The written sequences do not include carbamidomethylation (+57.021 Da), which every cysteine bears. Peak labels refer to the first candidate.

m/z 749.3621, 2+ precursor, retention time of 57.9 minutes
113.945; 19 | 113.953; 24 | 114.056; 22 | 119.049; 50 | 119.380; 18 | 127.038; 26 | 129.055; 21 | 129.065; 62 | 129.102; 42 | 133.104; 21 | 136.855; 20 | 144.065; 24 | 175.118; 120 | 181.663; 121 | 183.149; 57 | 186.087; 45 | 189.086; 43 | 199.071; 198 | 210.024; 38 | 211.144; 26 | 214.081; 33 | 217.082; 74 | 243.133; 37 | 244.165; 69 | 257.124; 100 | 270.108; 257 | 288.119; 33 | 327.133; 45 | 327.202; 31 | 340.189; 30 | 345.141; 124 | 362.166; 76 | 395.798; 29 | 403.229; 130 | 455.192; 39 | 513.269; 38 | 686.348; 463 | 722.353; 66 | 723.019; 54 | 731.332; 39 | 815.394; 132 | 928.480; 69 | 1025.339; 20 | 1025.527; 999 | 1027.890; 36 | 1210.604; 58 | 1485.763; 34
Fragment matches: AG internal (129.07) | y(1)+ (175.12) | PI-CO internal (183.15) | GQ internal (186.09) | a(2)+ (189.09) | b(2)-H2O+ (199.07) | PI internal (211.14) | b(2)+ (217.08) | IE internal (243.13) | AGQ internal (257.12) | b(3)-H2O+ (270.11) | b(3)+ (288.12) | b(4)-H2O+ (327.13) | PIE internal (340.19) | b(4)+ (345.14) | y(3)+ (403.23) | b(5)-H2O+ (455.19) | y(9)++ (513.27) | y(6)+ (686.35) | y(7)+ (815.39) | y(8)+ (928.48) | y(9)+ (1025.53) | y(11)+ (1210.60)
Candidate sequences:
* DTAGQPIEPADIDR - 0.99
Modified residues: none; Precursor mass error: -0.7 ppm; Protein match: Probable peptidoglycan biosynthesis protein MviN (mviN, P9WJK3); Protein positions: 894-907; Organism: Mycobacterium tuberculosis

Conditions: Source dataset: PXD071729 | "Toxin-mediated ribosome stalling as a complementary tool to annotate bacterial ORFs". The sample under study is from Mycobacterium tuberculosis H37Rv. The peptides come from proteins digested with trypsin. Recorded on Orbitrap Eclipse.